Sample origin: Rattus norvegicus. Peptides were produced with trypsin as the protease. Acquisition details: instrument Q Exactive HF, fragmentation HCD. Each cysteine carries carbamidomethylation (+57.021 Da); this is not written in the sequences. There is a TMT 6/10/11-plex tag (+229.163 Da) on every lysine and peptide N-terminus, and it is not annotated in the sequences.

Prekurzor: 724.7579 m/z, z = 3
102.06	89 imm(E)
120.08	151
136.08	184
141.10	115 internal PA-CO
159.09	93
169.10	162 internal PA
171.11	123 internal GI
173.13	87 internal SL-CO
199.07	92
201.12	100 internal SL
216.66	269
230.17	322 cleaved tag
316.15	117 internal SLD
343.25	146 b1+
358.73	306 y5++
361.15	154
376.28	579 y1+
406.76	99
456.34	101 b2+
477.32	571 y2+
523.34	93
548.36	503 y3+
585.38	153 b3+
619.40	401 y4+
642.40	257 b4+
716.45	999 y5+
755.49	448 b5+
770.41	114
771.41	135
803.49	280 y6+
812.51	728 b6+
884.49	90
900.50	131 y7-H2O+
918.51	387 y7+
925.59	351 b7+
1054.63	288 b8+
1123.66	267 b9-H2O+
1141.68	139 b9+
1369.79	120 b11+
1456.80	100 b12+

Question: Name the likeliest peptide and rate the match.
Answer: LLEGIGLESLDSPAATK (confidence 99%)

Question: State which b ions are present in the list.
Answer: b1, b2, b3, b4, b5, b6, b7, b8, b9, b11 and b12.